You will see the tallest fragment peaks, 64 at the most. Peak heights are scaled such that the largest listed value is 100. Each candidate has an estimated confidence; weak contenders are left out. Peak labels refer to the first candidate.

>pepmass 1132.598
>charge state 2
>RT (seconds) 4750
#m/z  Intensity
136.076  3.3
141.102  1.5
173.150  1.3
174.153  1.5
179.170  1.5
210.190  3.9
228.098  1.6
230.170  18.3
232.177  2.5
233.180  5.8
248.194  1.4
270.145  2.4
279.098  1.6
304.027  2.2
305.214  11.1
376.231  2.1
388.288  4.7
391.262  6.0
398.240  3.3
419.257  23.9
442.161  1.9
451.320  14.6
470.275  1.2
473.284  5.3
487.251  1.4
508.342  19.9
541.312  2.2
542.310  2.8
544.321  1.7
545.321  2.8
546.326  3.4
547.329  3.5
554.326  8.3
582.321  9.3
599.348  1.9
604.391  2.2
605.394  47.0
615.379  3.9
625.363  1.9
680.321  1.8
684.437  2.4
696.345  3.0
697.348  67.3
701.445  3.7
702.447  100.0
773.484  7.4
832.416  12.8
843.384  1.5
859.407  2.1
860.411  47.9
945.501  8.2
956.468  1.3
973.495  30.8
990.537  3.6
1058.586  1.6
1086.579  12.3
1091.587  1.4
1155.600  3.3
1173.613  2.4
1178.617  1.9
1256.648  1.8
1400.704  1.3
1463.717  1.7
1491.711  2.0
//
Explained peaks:
y1 451.32
y2 508.34
y3 605.39
y4 702.45
y5 773.48
y7 990.54
y8 1091.59
y9 1178.62
b1 419.26
b2 582.32
b3 697.35
b4 860.41
b5 973.50
b6 1086.58
b7 1173.61
b10 1491.71
y4-H2O 684.44
b3-NH3 680.32
b4-NH3 843.38
b5-NH3 956.47
b7-H2O 1155.60
b8-H2O 1256.65
a1 391.26
a2 554.33
a4 832.42
a5 945.50
a6 1058.59
a10 1463.72
internal-YD 279.10
internal-YDY 442.16
immonium Y 136.08
cleaved tag 305.21
Possible peptides:
1. [TMTpro]-NYDYILSTGC[Carbamidomethyl]APPGK[TMTpro]: 99%
Theoretical neutral mass: 2263.1804 Da
Explained intensity: 82%
Bond coverage: 13 of 14
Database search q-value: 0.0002
Source protein: Glycine N-methyltransferase (Gnmt, P13255)
Protein positions: 177-191
Species: Rattus norvegicus
Observed mass: 2263.181 Da
Order taken from the database: G9-C10

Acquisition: The sample was taken from Rattus norvegicus. Experimental condition: strain: Wistar (RjHan:WI), male; material: liver; fraction: 1. Proteins were cut into peptides with trypsin. MS2 spectra: HCD, acquired on Q Exactive HF.